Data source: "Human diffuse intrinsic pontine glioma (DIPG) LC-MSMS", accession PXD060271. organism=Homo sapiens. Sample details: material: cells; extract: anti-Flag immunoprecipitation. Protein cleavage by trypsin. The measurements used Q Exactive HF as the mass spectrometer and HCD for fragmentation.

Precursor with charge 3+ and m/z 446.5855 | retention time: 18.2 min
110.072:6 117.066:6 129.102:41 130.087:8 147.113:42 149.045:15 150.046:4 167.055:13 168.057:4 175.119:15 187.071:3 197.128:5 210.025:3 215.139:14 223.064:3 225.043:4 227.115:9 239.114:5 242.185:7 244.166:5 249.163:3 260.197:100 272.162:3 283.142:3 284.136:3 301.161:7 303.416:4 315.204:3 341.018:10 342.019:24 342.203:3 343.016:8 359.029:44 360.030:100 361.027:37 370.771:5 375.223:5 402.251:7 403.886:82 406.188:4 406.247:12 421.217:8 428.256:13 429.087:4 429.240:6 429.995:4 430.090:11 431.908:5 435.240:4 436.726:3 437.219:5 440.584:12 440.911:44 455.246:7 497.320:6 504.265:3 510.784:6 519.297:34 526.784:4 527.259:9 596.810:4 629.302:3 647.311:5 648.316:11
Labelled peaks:
precursor-17(3+) 440.911
y1 147.113
y1-18 129.102
y9(2+) 519.297
y7(2+) 406.247
precursor-18(3+) 440.584
b4 527.259
y1-17 130.087
b7(2+) 421.217
b2 301.161
y4 497.320
y9-17(2+) 510.784
a1 117.066
y2 244.166
b2-17 284.136
y4(2+) 249.163
Best hit: [Carbamidomethyl]-SRPETGRPRPK [0.60]
Neutral mass: 1336.735 Da